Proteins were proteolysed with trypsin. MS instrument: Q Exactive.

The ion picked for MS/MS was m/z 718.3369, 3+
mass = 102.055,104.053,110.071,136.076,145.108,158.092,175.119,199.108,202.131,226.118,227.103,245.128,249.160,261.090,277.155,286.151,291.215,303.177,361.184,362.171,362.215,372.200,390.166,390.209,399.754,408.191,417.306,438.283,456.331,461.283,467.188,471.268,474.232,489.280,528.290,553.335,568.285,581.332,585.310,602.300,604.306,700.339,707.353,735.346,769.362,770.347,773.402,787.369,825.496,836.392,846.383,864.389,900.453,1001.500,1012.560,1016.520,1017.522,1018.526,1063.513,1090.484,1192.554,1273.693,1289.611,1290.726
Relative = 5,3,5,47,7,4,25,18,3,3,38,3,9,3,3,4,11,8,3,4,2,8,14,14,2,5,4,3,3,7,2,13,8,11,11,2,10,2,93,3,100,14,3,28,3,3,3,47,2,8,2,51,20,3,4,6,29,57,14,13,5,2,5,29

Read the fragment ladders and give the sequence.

The precursor m/z of 718.3369 at charge 3+ translates to a neutral mass of 2151.989 Da.

For the y series, read from the C-terminus and start from water plus a proton (19.018):
y1 175.119: +156.101 = R
y(n) 528.290: +353.171 = a gap (residues unknown)
y(n) 585.310: +57.020 = G
y(n) 700.339: +115.029 = D
y(n) 787.369: +87.030 = S
y(n) 900.453: +113.084 = L/I
y(n) 1063.513: +163.060 = Y
y(n) 1192.554: +129.041 = E
y(n) 1289.611: +97.057 = P
Gap between the last y ion and the whole peptide (MH+): 863.39 = a gap (residues unknown)

Starting from a proton (1.007), the b series reads from the N-terminus:
b1 202.131: +201.124 = G with the terminal +144.10
b2 303.177: +101.046 = T
b3 390.209: +87.032 = S
b4 489.280: +99.071 = V
b5 604.306: +115.026 = D
b6 735.346: +131.040 = M
b7 864.389: +129.043 = E
b9 1090.484: +226.095 = possibly E + P (order not shown)

From these steps alone: (+144.10)-GTSVDMEPEYLSDG[gap 353.171]R. Mass does not tell L from I, so L stands for either.

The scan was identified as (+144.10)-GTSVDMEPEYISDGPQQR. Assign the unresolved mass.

The gap of 353.171 is PQQ, calculated 353.170.
Peptide mass: 2151.986 Da (calculated).

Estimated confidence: very strong, 99%
Annotation: {"y1": 175.12, "y4": 528.29, "y5": 585.31, "y6": 700.34, "y7": 787.37, "y8": 900.45, "y9": 1063.51, "y10": 1192.55, "y11": 1289.61, "b1": 202.13, "b2": 303.18, "b3": 390.21, "b4": 489.28, "b5": 604.31, "b6": 735.35, "b7": 864.39, "b9": 1090.48, "y1-NH3": 158.09, "y2-NH3": 286.15, "y5-NH3": 568.29, "y7-H2O": 769.36, "y7-NH3": 770.35, "b3-H2O": 372.20, "b4-H2O": 471.27, "b7-H2O": 846.38, "a3": 362.22, "a4": 461.28, "a6": 707.35, "a7": 836.39, "int EP-CO": 199.11, "int PQ": 226.12, "int EP": 227.10, "int YI-CO": 249.16, "int ME": 261.09, "int YI": 277.16, "int PEY": 390.17, "Imm-E": 102.06, "Imm-M": 104.05, "Imm-Y": 136.08, "intact tag": 145.11}